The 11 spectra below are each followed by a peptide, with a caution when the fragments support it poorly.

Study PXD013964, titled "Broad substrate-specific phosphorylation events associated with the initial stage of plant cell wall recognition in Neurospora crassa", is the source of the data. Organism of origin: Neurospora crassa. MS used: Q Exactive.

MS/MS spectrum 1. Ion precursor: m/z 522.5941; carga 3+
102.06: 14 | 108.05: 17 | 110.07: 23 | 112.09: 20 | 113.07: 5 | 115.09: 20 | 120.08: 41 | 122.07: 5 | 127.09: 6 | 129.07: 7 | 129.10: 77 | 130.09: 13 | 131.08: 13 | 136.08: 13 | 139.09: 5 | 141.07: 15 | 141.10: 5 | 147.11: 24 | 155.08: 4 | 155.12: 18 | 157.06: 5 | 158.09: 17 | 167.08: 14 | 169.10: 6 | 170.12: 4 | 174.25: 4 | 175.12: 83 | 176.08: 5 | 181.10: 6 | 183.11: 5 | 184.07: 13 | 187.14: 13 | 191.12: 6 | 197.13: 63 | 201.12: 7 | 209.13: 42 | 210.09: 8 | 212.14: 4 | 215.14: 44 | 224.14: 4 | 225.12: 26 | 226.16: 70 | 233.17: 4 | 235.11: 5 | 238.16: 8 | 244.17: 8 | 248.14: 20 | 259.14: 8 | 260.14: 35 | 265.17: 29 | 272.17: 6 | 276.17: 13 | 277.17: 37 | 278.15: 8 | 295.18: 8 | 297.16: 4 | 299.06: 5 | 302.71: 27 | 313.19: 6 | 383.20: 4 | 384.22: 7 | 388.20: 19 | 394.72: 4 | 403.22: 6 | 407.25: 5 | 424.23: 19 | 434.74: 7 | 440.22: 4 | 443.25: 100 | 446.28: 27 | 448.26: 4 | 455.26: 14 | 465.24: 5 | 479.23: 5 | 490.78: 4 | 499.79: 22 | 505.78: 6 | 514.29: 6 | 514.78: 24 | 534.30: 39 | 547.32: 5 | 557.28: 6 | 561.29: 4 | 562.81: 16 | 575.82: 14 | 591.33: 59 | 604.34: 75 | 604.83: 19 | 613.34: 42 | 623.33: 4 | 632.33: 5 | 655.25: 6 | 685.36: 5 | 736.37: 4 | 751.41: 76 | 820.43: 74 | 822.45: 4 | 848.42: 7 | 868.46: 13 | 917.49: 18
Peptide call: ELGTS[Phospho]IPRADSIAR
Probability correct: 0.90
Also possible: ELGT[Phospho]SIPRADSIAR, 0.05
Modified residues: phosphorylation on S5
Elemental formula: C62H109N20O25P
Ion assignments for the leading candidate: a1 = 102.06 | Imm-R-NH3 = 112.09 | y1-NH3 = 158.09 | y1 = 175.12 | a2 = 215.14 | b2-H2O = 225.12 | a3 = 272.17 | b4-H2O = 383.20 | y7²⁺ = 394.72 | y8-NH3²⁺ = 434.74 | internal PRAD = 440.22 | y8²⁺ = 443.25 | y4 = 446.28 | y9-H2O²⁺ = 490.78 | y9²⁺ = 499.79 | y10-H3PO4²⁺ = 534.30 | y5 = 561.29 | y12-H3PO4²⁺ = 613.34 | y6 = 632.33 | y8-NH3 = 868.46

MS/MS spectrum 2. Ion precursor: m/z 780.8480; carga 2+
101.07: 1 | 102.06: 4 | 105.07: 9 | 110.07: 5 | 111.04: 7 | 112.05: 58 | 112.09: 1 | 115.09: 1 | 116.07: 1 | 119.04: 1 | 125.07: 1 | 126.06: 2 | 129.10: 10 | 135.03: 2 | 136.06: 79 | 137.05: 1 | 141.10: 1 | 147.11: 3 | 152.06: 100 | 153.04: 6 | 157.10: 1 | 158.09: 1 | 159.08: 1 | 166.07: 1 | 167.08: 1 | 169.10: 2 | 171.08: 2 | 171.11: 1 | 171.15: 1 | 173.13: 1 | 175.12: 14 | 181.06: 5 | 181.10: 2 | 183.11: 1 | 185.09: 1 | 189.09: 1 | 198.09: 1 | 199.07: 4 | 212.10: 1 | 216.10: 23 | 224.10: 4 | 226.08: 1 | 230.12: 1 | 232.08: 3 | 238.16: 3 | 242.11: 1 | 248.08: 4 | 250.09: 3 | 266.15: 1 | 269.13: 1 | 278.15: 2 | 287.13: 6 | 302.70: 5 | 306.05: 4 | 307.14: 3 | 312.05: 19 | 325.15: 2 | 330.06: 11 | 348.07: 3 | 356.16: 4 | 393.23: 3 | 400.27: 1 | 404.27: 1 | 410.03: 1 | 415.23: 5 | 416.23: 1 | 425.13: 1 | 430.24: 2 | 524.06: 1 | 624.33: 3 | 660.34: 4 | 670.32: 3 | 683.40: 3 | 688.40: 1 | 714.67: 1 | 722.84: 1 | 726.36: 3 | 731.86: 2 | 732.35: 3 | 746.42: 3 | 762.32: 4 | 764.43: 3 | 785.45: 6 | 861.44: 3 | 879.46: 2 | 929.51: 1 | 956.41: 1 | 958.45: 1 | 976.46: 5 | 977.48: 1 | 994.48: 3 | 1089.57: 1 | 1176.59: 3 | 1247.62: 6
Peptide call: SQAS[Phospho]LDDSSSVTKR
Probability correct: 0.95
Also possible: -
Modified residues: phosphorylation on S4
Elemental formula: C58H102N19O29P
Ion assignments: Imm-Q = 101.07 | Imm-R-NH3 = 112.09 | y1-NH3 = 158.09 | y1 = 175.12 | b2-H2O = 198.09 | b2-NH3 = 199.07 | b2 = 216.10 | b3-H2O = 269.13 | b3 = 287.13 | b4-H3PO4 = 356.16 | y3 = 404.27 | y12-H3PO4²⁺ = 624.33 | p-H3PO4²⁺ = 731.86 | y7-H2O = 746.42 | y7 = 764.43 | y8-H2O = 861.44 | y8 = 879.46 | y9-H2O = 976.46 | y9-NH3 = 977.48 | y9 = 994.48 | y10-H2O = 1089.57 | y11-H3PO4 = 1176.59 | y12-H3PO4 = 1247.62

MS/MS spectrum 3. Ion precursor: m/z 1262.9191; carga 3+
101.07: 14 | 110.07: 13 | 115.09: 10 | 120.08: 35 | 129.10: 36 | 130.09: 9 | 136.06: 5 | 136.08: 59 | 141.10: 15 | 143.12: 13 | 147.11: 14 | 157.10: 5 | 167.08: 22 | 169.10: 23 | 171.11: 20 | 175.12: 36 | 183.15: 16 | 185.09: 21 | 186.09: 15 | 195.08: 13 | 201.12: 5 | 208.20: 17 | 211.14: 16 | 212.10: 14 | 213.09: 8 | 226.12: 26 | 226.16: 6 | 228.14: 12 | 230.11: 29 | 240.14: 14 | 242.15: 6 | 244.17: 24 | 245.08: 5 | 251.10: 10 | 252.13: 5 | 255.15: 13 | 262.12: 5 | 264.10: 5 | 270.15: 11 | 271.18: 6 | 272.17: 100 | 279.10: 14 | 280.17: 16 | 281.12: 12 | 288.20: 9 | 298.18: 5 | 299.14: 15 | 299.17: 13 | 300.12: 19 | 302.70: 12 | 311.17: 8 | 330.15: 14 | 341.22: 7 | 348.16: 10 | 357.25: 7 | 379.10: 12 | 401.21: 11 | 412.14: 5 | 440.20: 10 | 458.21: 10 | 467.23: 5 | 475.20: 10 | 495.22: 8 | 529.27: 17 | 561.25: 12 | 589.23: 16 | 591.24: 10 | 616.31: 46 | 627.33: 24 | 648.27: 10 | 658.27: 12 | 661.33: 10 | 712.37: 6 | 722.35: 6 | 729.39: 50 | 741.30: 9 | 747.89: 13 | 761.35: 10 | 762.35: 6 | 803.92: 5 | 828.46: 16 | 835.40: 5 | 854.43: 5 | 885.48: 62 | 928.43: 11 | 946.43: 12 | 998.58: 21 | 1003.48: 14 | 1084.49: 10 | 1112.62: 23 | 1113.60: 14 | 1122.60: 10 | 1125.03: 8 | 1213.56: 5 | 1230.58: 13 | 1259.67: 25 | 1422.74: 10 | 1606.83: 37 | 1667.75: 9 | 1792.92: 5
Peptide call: not identified

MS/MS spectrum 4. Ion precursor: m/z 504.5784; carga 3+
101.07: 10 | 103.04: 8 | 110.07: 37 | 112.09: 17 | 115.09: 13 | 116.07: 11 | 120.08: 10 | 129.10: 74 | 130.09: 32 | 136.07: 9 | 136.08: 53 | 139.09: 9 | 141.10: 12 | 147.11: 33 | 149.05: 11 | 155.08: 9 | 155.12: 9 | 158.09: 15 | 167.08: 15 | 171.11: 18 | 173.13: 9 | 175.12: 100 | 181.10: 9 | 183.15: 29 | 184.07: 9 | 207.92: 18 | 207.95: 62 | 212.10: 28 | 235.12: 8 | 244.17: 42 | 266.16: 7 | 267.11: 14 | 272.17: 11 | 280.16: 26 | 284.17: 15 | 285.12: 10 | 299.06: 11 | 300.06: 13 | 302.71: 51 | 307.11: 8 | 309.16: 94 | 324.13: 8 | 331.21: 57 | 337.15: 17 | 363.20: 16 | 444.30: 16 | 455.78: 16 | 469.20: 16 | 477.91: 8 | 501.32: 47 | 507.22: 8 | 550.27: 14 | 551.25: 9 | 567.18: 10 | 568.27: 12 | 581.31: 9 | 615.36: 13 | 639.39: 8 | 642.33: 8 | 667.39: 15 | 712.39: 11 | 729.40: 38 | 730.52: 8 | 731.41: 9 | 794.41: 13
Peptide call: no confident match

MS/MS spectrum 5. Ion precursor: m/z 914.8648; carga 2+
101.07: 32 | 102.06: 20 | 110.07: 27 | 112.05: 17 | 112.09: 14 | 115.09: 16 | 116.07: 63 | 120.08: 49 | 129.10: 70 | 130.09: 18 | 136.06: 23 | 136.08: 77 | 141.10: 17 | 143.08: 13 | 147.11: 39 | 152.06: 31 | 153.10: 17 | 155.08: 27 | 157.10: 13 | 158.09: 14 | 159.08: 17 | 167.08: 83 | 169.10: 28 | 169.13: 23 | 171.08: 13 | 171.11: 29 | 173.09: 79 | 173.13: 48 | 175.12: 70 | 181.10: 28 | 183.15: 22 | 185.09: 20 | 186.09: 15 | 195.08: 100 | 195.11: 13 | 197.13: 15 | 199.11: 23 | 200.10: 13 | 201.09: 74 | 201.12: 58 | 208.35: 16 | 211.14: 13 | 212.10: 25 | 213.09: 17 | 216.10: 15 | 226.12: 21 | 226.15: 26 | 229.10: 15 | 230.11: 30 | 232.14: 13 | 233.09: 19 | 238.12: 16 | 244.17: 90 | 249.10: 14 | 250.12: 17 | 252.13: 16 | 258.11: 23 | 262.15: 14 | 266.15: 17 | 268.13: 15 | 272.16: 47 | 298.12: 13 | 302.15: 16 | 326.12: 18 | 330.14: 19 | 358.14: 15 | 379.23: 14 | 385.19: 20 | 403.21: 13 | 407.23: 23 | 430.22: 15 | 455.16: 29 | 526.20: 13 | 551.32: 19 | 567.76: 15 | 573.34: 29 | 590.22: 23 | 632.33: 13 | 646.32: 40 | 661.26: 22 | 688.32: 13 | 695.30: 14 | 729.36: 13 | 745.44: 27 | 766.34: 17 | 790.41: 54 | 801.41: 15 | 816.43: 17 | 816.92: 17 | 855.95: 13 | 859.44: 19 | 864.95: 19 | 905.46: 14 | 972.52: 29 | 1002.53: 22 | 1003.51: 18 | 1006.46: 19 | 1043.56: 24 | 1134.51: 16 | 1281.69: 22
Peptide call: YS[Phospho]PMEALS[Phospho]PASQYPK
Probability correct: 0.99
Also possible: -
Modified residues: phosphorylation on S2 and phosphorylation on S8
Elemental formula: C75H115N17O30P2S
Ion assignments: Imm-Q = 101.07 | Imm-E = 102.06 | y1-H2O = 129.10 | y1-NH3 = 130.09 | Imm-Y = 136.08 | y1 = 147.11 | y2-H2O = 226.15 | b2-H3PO4 = 233.09 | y2 = 244.17 | b3-H3PO4 = 330.14 | y3 = 407.23 | y8-H3PO4²⁺ = 430.22 | b5-H3PO4 = 590.22 | b6-H3PO4 = 661.26 | y7 = 790.41 | y8-H3PO4 = 859.44 | y9-H3PO4 = 972.52 | y10-H3PO4 = 1043.56

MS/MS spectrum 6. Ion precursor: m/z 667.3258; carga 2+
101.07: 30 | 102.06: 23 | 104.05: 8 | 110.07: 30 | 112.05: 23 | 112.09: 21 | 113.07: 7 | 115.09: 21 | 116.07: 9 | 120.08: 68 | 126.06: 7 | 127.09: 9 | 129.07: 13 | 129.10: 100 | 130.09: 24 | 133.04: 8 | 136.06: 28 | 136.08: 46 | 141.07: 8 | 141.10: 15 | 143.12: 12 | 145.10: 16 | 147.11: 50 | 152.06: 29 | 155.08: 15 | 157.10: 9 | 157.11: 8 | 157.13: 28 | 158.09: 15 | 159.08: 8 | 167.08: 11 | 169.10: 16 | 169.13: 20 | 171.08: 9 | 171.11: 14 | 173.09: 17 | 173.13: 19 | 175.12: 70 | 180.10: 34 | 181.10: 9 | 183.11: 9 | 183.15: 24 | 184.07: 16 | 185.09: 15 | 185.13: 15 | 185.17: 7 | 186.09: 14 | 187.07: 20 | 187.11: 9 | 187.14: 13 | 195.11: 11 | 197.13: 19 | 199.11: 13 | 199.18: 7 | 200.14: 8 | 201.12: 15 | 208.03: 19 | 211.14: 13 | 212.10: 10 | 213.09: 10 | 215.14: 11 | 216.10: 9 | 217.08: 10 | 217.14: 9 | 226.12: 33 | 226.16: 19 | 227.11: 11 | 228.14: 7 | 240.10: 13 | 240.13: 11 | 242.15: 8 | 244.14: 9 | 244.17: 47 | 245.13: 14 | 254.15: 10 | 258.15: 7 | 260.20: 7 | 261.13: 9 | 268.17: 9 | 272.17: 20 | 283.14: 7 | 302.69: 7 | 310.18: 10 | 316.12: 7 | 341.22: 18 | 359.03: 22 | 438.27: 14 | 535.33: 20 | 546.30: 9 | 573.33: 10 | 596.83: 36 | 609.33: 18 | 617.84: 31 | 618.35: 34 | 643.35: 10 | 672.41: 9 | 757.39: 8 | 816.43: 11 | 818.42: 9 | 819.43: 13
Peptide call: no reliable match

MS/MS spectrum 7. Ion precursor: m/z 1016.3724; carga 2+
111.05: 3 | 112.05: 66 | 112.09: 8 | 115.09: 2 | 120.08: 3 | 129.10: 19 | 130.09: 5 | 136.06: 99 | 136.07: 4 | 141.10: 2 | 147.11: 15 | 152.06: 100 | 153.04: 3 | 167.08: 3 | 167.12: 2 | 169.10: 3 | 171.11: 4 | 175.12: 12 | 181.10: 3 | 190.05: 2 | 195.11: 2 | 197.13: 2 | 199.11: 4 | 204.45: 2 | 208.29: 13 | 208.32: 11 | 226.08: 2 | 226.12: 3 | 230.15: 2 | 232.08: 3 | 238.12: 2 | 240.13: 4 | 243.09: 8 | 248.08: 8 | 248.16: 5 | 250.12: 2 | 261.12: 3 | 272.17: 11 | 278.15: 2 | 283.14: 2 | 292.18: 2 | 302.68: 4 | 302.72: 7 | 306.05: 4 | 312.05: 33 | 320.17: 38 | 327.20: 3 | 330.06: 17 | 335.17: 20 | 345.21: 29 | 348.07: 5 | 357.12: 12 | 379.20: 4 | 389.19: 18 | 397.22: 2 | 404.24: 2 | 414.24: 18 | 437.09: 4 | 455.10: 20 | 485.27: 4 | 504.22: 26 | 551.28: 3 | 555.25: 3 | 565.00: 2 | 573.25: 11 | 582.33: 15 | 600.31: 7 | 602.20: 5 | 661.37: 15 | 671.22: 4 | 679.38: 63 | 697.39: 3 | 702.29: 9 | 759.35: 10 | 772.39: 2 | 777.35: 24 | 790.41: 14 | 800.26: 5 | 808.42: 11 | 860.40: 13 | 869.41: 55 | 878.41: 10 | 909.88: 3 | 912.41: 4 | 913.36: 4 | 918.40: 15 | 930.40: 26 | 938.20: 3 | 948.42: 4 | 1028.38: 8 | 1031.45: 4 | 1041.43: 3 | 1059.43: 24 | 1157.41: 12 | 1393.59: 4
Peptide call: RYS[Phospho]DS[Phospho]EIDEPPAS[Phospho]PTK
Probability correct: 0.98
Also possible: -
Modified residues: phosphorylation on S3, phosphorylation on S5 and phosphorylation on S13
Elemental formula: C76H121N20O39P3
Ion assignments: Imm-R-NH3 = 112.09 | y1-H2O = 129.10 | y1-NH3 = 130.09 | Imm-Y = 136.07 | y1 = 147.11 | y2-H2O = 230.15 | y2 = 248.16 | a2 = 292.18 | b2 = 320.17 | y3-H2O = 327.20 | y3 = 345.21 | b3-H3PO4 = 389.19 | y4-H3PO4 = 414.24 | y5-H3PO4 = 485.27 | b4-H3PO4 = 504.22 | y6-H3PO4 = 582.33 | b4 = 602.20 | b5-H3PO4 = 671.22 | y7-H3PO4 = 679.38 | y7-H2O = 759.35 | y7 = 777.35 | b6-H3PO4 = 800.26 | y8-H3PO4 = 808.42 | b8-H3PO4 = 1028.38 | b9-H3PO4 = 1157.41

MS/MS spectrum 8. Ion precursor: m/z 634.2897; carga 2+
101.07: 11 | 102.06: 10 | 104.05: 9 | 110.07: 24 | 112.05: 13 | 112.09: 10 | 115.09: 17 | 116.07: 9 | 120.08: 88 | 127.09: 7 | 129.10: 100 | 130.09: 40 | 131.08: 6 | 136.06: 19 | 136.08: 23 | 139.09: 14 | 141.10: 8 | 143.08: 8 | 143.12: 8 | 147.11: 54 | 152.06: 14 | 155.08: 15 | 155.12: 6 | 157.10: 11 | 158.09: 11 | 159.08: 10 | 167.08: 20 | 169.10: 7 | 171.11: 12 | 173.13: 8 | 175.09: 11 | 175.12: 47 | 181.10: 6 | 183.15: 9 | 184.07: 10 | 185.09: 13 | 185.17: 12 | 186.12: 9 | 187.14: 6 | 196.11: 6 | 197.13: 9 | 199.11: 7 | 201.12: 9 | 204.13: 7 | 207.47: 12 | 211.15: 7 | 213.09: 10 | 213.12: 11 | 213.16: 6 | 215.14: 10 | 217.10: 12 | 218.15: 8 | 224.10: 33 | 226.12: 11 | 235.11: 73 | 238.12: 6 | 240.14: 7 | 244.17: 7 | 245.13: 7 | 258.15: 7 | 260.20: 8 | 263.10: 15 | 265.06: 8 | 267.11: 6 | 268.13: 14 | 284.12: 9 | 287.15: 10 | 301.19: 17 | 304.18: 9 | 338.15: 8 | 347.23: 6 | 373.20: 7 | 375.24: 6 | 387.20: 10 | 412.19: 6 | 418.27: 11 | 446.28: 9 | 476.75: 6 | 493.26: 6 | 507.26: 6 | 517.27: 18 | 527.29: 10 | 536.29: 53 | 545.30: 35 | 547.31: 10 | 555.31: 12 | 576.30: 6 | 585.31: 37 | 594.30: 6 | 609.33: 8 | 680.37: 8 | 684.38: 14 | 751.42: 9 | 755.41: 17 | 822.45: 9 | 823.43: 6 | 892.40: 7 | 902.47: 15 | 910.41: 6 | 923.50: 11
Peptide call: S[Phospho]PTFAHEASLK
Probability correct: 0.55
Also possible: SPT[Phospho]FAHEASLK, 0.45
Ion assignments for the leading candidate: Imm-E = 102.06 | Imm-H = 110.07 | Imm-F = 120.08 | y1-H2O = 129.10 | y1-NH3 = 130.09 | y1 = 147.11 | b2-H3PO4 = 167.08 | y2 = 260.20 | b2 = 265.06 | b3-H3PO4 = 268.13 | internal AHE = 338.15 | y3 = 347.23 | b8-H3PO4²⁺ = 412.19 | y4 = 418.27 | y9-H2O²⁺ = 493.26 | y5 = 547.31 | p-H3PO4²⁺ = 585.31 | y6 = 684.38 | y7 = 755.41 | y8 = 902.47 | b9-H3PO4 = 910.41

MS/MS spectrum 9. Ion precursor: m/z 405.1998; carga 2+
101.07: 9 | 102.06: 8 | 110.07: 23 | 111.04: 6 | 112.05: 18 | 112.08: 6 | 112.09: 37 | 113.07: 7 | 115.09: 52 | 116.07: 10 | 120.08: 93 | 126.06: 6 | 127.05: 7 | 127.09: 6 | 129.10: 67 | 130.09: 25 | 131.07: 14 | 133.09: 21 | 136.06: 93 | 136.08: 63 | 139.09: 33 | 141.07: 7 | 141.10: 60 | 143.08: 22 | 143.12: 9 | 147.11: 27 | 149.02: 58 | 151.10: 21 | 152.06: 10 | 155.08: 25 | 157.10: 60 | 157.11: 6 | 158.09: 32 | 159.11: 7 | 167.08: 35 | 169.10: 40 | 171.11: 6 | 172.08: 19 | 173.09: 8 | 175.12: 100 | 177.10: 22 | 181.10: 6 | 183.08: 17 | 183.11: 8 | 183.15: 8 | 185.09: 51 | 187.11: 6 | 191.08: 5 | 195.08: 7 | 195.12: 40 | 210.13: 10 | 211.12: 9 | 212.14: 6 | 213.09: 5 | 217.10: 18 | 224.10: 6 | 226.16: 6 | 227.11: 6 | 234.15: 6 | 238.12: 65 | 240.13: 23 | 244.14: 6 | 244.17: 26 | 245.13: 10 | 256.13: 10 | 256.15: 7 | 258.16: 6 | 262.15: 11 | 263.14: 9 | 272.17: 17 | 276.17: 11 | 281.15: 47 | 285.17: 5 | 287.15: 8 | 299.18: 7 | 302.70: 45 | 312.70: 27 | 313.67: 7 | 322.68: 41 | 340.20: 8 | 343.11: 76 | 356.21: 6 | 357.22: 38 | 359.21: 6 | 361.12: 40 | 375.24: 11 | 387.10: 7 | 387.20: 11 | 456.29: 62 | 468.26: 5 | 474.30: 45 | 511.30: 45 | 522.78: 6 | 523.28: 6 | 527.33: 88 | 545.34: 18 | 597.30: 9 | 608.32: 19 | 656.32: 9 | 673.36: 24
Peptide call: SPAVLS[Phospho]R
Probability correct: 0.55
Also possible: S[Phospho]PAVLSR, 0.40
Ion assignments for the leading candidate: Imm-R-NH3 = 112.09 | a2 = 157.10 | y1-H2O = 157.11 | y1-NH3 = 158.09 | b2-H2O = 167.08 | y1 = 175.12 | b2 = 185.09 | b3-H2O = 238.12 | y2-H3PO4 = 244.14 | b3 = 256.13 | y6-H3PO4²⁺ = 312.70 | p-H3PO4²⁺ = 356.21 | y3-H3PO4 = 357.22 | y4-H3PO4 = 456.29 | y5-H3PO4 = 527.33

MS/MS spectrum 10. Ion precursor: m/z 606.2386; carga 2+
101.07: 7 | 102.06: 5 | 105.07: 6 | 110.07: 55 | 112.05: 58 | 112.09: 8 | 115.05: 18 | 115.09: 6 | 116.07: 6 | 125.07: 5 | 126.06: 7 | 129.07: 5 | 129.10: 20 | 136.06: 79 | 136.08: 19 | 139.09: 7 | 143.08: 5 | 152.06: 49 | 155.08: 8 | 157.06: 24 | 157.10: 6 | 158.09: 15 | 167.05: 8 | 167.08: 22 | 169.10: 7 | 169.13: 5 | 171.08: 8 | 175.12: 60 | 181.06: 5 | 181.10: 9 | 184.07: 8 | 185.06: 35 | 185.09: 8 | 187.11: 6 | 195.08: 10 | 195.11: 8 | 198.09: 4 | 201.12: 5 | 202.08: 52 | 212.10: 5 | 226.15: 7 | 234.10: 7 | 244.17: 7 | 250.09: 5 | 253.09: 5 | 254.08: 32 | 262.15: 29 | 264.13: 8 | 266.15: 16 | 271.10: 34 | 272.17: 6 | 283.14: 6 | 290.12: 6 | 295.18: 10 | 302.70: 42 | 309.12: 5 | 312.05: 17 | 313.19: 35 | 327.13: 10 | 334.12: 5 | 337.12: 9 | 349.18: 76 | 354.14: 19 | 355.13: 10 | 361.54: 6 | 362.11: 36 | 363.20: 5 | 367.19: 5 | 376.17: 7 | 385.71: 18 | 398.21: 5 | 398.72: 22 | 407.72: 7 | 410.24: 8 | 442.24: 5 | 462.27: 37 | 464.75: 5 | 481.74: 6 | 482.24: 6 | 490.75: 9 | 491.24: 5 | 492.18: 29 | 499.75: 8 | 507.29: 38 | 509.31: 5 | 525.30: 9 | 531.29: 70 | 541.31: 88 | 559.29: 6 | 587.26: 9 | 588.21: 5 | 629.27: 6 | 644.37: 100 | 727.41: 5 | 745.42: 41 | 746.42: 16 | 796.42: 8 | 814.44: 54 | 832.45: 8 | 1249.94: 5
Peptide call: SNS[Phospho]TLS[Phospho]LSSR
Probability correct: 0.90
Also possible: S[Phospho]NSTLS[Phospho]LSSR, 0.05
Modified residues: phosphorylation on S3 and phosphorylation on S6
Elemental formula: C41H76N14O24P2
Ion assignments for the leading candidate: Imm-R-NH3 = 112.09 | y1-NH3 = 158.09 | y1 = 175.12 | b2-H2O = 184.07 | b2-NH3 = 185.06 | b2 = 202.08 | y2 = 262.15 | y5-H3PO4²⁺ = 266.15 | b3-H3PO4 = 271.10 | y3 = 349.18 | y4 = 462.27 | y5-H3PO4 = 531.29 | y5 = 629.27 | y6-H3PO4 = 644.37 | y7-H3PO4 = 745.42 | y7-H3PO4 13C = 746.42

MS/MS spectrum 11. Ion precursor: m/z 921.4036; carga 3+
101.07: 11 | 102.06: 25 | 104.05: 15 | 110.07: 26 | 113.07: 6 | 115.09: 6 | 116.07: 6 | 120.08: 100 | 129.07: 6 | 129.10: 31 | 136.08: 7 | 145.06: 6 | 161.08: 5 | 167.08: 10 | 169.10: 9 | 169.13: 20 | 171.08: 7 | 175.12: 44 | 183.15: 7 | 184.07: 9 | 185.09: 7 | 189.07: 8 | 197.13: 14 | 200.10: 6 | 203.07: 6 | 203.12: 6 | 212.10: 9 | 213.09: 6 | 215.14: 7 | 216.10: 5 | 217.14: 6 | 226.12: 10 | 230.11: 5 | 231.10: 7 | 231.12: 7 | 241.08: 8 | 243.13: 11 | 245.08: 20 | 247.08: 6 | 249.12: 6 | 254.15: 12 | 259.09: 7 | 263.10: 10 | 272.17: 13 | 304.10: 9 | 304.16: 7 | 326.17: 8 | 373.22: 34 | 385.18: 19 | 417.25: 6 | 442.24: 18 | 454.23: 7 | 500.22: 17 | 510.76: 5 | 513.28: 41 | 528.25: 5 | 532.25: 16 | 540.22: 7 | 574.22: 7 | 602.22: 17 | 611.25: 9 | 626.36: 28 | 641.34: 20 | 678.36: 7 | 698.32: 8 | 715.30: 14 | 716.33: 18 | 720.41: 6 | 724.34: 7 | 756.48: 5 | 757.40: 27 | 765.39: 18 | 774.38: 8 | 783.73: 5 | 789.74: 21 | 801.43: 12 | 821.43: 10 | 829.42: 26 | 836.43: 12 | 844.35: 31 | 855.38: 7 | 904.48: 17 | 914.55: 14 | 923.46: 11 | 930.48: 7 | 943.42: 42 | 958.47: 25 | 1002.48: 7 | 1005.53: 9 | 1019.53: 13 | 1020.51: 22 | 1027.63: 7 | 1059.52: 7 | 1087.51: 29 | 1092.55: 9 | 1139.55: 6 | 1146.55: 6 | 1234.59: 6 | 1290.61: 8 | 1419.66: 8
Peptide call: DSDFHIEVPVGMDESTFMIAS[Phospho]PTR selected as M+1
Probability correct: 0.98
Also possible: -
Modified residues: phosphorylation on S21
Elemental formula: C116H178N29O43PS2
Ion assignments: Imm-E = 102.06 | Imm-M = 104.05 | Imm-H = 110.07 | Imm-F = 120.08 | y1 = 175.12 | b2 = 203.07 | internal PVG = 254.15 | internal GMD = 304.10 | internal EVP = 326.17 | y3 = 373.22 | y4-H3PO4 = 442.24 | internal PVGMD = 500.22 | y5-H3PO4 = 513.28 | y4 = 540.22 | b5 = 602.22 | y5 = 611.25 | y6-H3PO4 = 626.36 | b6 = 715.30 | y6 = 724.34 | y7-H3PO4 = 757.40 | b7 = 844.35 | y7 = 855.38 | y8-H3PO4 = 904.48 | b8 = 943.42 | y9-H3PO4 = 1005.53 | y10-H3PO4 = 1092.55 | b10 = 1139.55